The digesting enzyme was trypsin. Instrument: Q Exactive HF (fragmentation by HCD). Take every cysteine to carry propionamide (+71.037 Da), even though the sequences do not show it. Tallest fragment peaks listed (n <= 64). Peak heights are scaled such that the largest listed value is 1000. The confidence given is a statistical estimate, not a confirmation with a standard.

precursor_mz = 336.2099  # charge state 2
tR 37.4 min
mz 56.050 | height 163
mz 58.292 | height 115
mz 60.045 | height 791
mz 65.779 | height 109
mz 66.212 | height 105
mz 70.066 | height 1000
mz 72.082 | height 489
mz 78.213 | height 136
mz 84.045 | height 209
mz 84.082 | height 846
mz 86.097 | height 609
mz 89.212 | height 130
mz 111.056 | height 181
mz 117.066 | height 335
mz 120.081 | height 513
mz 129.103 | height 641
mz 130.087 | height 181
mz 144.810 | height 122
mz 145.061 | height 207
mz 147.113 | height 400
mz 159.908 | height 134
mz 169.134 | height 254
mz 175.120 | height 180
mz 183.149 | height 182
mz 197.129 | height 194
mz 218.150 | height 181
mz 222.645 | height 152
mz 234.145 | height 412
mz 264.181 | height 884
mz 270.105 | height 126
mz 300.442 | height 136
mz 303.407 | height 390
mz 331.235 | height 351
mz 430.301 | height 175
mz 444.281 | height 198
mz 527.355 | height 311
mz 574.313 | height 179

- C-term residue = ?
  Lysine, i.e. K.

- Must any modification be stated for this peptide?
  No, none to report.

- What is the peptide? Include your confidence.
  SGPVIAK
Confidence in the match: confident, 98%

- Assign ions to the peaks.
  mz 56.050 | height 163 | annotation n/a
mz 58.292 | height 115 | annotation n/a
mz 60.045 | height 791 | annotation a1
mz 65.779 | height 109 | annotation n/a
mz 66.212 | height 105 | annotation n/a
mz 70.066 | height 1000 | annotation immonium P
mz 72.082 | height 489 | annotation immonium V
mz 78.213 | height 136 | annotation n/a
mz 84.045 | height 209 | annotation n/a
mz 84.082 | height 846 | annotation immonium K-NH3
mz 86.097 | height 609 | annotation immonium L/I
mz 89.212 | height 130 | annotation n/a
mz 111.056 | height 181 | annotation n/a
mz 117.066 | height 335 | annotation a2
mz 120.081 | height 513 | annotation n/a
mz 129.103 | height 641 | annotation y1-H2O
mz 130.087 | height 181 | annotation y1-NH3
mz 144.810 | height 122 | annotation n/a
mz 145.061 | height 207 | annotation b2
mz 147.113 | height 400 | annotation y1
mz 159.908 | height 134 | annotation n/a
mz 169.134 | height 254 | annotation int(PV-CO)
mz 175.120 | height 180 | annotation n/a
mz 183.149 | height 182 | annotation n/a
mz 197.129 | height 194 | annotation int(PV)
mz 218.150 | height 181 | annotation y2
mz 222.645 | height 152 | annotation n/a
mz 234.145 | height 412 | annotation n/a
mz 264.181 | height 884 | annotation y5^2
mz 270.105 | height 126 | annotation n/a
mz 300.442 | height 136 | annotation n/a
mz 303.407 | height 390 | annotation n/a
mz 331.235 | height 351 | annotation y3
mz 430.301 | height 175 | annotation y4
mz 444.281 | height 198 | annotation n/a
mz 527.355 | height 311 | annotation y5
mz 574.313 | height 179 | annotation n/a